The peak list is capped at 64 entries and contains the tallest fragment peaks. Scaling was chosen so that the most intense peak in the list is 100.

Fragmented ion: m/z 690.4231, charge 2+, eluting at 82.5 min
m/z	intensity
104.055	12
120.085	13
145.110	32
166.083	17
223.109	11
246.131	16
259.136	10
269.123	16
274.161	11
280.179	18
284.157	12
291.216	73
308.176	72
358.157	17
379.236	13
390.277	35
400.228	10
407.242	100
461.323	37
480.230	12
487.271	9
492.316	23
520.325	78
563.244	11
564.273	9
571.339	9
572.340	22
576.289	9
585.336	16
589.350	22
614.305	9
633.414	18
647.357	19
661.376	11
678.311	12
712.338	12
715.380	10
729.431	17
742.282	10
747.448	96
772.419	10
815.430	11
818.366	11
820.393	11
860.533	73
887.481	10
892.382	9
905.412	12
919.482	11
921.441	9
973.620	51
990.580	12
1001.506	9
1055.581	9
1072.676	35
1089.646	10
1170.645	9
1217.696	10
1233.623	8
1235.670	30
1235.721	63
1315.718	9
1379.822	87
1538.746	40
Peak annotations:
| m/z | ion |
|---|---|
| 291.216 | y1 +K(itraq4) |
| 390.277 | y2 +V |
| 461.323 | y3 +A |
| 747.448 | y6 +GTQ |
| 860.533 | y7 +I |
| 973.620 | y8 +I |
| 1072.676 | y9 +V |
| 308.176 | b1 +(itraq4)-Y |
| 407.242 | b2 +V |
| 520.325 | b3 +I |
| 633.414 | b4 +I |
| 990.580 | b8 |
| 1089.646 | b9 +V |
| 729.431 | y6-H2O |
| 280.179 | a1 |
| 145.110 | intact tag |
Candidate: (itraq4)-YVIIGTQAVK(itraq4)
Est. probability: 0.99
Also possible: n/a
Modified residues: an iTRAQ 4-plex tag on the N-terminus and an iTRAQ 4-plex tag on K10 | Calculated monoisotopic mass: 1378.8428 Da | Precursor error: -8.1 ppm | Intensity explained: 50% | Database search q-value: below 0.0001 | From protein: 1-(5-phosphoribosyl)-5-[(5-phosphoribosylamino)methylideneamino] imidazole-4-carboxamide isomerase (hisA, B5EQF1) | Protein positions: 100-109 | Measured neutral mass: 1378.832 Da

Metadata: Taxonomy: Acidithiobacillus ferrooxidans ATCC 53993. Enzymatic digestion was performed using trypsin. The experiment used TripleTOF 5600 as its mass spectrometer.